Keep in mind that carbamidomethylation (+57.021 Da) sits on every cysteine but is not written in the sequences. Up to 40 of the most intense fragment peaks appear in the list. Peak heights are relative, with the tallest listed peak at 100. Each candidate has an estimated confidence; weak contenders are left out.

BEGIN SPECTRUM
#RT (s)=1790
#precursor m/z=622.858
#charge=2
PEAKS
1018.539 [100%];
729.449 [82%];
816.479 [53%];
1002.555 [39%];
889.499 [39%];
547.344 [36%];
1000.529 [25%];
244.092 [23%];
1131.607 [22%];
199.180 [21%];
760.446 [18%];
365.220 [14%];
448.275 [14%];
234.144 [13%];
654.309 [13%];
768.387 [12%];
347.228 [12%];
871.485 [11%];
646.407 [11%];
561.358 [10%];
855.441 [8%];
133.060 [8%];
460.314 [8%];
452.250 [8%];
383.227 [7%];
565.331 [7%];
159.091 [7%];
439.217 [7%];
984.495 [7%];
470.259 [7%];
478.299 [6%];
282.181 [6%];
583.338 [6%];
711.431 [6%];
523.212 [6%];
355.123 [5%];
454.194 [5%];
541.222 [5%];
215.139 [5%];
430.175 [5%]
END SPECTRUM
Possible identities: {"LLEENVSLLSK": "99%"}
Molecular formula: C55H97N13O19
Monoisotopic mass: 1243.7024 Da
Intensity explained: 51%
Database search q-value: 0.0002
Source protein: PCI domain-containing protein (PPAR00522_LOCUS5619, A0A7S0UQS6)
Measured neutral mass: 1243.701 Da
Matched peaks:
y2 +SK: 234.144
y3 +L: 347.228
y4 +L: 460.314
y5 +S: 547.344
y6 +V: 646.407
y7 +N: 760.446
y8 +E: 889.499
y9 +E: 1018.539
y10 +L: 1131.607
y8-H2O: 871.485
y9-H2O: 1000.529
b7-NH3: 768.387
a2: 199.180
internal-EN: 244.092

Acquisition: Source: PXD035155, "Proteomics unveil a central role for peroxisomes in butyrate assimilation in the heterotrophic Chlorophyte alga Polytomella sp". Sample: Polytomella sp. SAG 198.80. Sample details: strain: SAG 198.80; material: cells; medium: HBP medium with butyrate (1 gC/L); time: exponential growth phase. For digestion, trypsin was used. The peptides were measured on Q Exactive HF.